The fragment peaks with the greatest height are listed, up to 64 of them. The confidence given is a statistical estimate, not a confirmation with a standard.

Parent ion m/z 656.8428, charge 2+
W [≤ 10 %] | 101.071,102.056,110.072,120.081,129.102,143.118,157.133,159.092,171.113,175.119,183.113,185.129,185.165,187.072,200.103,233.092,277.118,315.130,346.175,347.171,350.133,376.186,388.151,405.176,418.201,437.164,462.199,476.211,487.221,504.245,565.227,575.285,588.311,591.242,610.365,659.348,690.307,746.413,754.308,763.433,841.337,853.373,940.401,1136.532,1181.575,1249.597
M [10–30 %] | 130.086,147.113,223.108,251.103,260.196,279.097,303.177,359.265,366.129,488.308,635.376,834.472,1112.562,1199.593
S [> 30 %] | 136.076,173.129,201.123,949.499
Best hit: ISYDAQFEVIK
Confidence: 99%
Lower-ranked matches: none
PTMs: none
Calculated monoisotopic mass: 1311.6711 Da
Bonds covered: 10 of 10
Protein: Platelet endothelial cell adhesion molecule (PECAM1, P16284)
Measured neutral mass: 1311.671 Da
Order not shown by the fragments: none
Fragment annotation: 136.076 -> imm. Y, 173.129 -> a2, 201.123 -> b2, 949.499 -> y8, 834.472 -> y7, 223.108 -> internal SY-CO, 1199.593 -> y10, 1112.562 -> y9, 635.376 -> y5, 147.113 -> y1, 366.129 -> internal SYD, 279.097 -> internal YD, 251.103 -> internal SY, 260.196 -> y2, 359.265 -> y3, 130.086 -> y1-NH3, 488.308 -> y4, 763.433 -> y6, 315.130 -> internal DAQ, 129.102 -> y1-H2O, 277.118 -> internal FE, 376.186 -> internal FEV, 101.071 -> imm. Q, 120.081 -> imm. F, 200.103 -> internal AQ, 746.413 -> y6-NH3, 476.211 -> internal AQFE, 233.092 -> internal SY-H2O, 405.176 -> internal QFE, 437.164 -> internal SYDA, 346.175 -> b3-H2O, 462.199 -> internal DAQF, 350.133 -> internal YDA, 183.113 -> b2-H2O, 504.245 -> internal QFEV, 347.171 -> internal AQF, 187.072 -> internal DA, 1181.575 -> y10-H2O, 102.056 -> imm. E
Further peaks fit a co-eluting peptide: LASTLVHLGEYQAAVDGAR (3+), giving 175.119 -> y1, 185.129 -> b2, 303.177 -> y3, 418.201 -> y4, 588.311 -> y6, 659.348 -> y7, 1136.532 -> y11

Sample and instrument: The biological material was derived from Homo sapiens. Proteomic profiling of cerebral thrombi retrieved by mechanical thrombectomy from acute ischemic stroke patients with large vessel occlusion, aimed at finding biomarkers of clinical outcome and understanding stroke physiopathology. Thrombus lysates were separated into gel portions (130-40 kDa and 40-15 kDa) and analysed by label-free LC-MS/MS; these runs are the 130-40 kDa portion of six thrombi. Digestion enzyme: trypsin. MS instrument: Q Exactive | fragmentation: HCD.